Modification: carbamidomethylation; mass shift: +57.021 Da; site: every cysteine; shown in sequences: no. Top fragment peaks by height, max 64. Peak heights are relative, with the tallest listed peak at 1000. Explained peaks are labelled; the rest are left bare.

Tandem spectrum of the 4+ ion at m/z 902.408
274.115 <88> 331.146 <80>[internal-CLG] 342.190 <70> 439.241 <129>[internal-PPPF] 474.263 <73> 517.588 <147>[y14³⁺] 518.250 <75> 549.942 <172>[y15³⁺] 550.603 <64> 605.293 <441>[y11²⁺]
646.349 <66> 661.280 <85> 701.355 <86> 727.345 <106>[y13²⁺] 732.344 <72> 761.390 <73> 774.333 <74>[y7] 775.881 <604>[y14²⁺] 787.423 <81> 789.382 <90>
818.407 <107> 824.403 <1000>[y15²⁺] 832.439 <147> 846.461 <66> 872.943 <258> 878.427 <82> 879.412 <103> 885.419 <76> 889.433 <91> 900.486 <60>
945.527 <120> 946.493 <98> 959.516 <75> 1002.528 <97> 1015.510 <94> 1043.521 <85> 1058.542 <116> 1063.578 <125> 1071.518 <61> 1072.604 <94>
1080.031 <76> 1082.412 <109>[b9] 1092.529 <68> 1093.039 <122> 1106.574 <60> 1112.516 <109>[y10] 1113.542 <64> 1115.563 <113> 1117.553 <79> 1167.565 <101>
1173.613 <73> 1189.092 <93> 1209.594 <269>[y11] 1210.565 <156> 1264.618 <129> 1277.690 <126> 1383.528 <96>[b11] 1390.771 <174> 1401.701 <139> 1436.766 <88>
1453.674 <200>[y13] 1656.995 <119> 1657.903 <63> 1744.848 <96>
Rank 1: TVSDCCPDFWDFCLGVPPPFPPIQGCMHGGR, low, 60%

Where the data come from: This one is from Homo sapiens. Sample conditions: strain: HK-2; material: cells. Digestion was done with trypsin. Run on Q Exactive, fragmented with HCD.